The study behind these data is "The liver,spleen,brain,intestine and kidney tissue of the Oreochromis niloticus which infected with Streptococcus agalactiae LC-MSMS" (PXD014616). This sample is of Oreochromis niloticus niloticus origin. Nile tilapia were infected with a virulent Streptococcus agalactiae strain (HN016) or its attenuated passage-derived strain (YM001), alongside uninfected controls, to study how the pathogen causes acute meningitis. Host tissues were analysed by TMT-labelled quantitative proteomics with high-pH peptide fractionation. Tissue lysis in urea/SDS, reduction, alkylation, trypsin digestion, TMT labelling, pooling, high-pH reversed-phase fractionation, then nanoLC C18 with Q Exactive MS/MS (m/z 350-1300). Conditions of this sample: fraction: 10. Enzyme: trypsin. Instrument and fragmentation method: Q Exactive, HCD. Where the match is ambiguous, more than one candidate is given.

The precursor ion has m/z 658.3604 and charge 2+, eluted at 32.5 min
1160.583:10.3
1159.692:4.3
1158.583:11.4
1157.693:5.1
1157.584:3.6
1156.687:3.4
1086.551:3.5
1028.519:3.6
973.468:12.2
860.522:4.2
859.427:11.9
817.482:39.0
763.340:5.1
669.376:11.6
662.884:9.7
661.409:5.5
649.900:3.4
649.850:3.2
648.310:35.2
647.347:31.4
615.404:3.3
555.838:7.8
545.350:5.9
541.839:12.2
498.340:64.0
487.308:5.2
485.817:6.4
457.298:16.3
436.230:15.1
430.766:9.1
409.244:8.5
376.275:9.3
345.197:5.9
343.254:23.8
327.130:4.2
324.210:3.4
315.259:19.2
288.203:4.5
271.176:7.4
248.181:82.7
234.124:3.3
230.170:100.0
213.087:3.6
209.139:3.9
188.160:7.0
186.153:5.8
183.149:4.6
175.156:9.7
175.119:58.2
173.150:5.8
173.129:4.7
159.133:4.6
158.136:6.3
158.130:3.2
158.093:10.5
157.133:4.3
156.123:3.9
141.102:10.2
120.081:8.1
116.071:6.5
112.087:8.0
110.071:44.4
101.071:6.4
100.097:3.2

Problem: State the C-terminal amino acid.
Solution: Arginine, R.

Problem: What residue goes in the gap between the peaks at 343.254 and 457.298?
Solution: The gap comes to 114.044. The residue that fits is asparagine (N), residue mass 114.043.

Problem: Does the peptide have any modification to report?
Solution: Yes, it carries a TMT 6/10/11-plex tag on the N-terminus.

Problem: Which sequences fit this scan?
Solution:
  (+229.16)-INPDGSQSIR	high

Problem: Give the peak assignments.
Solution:
101.071 imm Q
112.087 imm R-NH3
158.093 y1-NH3
175.119 y1
230.170 whole tag
271.176 y2-NH3
288.203 y2
315.259 a1
327.130 int. NPD
343.254 b1
457.298 b2
647.347 y6
649.850 parent-NH3²⁺
669.376 b4
859.427 y8
973.468 y9
1028.519 b8

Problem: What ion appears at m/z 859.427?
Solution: m/z: 859.427 | Ion: y8 | Description: the last 8 residues (PDGSQSIR), charge 1+

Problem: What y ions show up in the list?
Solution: y1, y2, y6, y8 and y9.

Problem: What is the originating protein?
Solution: Canopy FGF signaling regulator 2 (cnpy2, A0A669CHG9), residues 60 to 69.

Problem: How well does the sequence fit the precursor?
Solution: Compared with the calculated m/z (658.3620), the error amounts to -2.4 ppm.